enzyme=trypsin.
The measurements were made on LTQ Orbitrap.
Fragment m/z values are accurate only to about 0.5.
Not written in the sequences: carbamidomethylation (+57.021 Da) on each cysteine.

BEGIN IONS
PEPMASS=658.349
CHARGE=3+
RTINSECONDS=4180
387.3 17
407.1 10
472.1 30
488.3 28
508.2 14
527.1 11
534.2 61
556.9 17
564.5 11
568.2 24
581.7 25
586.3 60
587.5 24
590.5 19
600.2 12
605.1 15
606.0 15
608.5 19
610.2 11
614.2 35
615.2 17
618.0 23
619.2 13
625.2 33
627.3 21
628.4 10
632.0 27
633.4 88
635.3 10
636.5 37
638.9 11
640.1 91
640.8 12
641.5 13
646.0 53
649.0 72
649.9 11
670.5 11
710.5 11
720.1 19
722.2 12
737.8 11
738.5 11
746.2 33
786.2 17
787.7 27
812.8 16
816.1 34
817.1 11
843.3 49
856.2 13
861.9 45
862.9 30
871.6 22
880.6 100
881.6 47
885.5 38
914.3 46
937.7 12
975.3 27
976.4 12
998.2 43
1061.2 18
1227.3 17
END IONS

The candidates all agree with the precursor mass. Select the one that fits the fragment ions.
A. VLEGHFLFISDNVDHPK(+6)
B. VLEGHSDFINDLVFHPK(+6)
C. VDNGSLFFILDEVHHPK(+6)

Chosen: B (VLEGHSDFINDLVFHPK(+6)). The number of matched b and y ions is 8 for A, 20 for B and 5 for C.

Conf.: very high
Assignments: 880.6 (y15^2); 633.4 (y5); 534.2 (y4); 998.2 (b9); 885.5 (b8); 614.2 (b11^2); 816.1 (y14^2); 625.2 (y16^3); 746.2 (y6); 488.3 (y8^2); 787.7 (y13^2); 975.3 (y8); 720.1 (b13^2 or b7-H2O); 556.9 (b10^2); 1227.3 (b11); 387.3 (y3); 937.7 (y16^2); 976.4 (y8 iso1)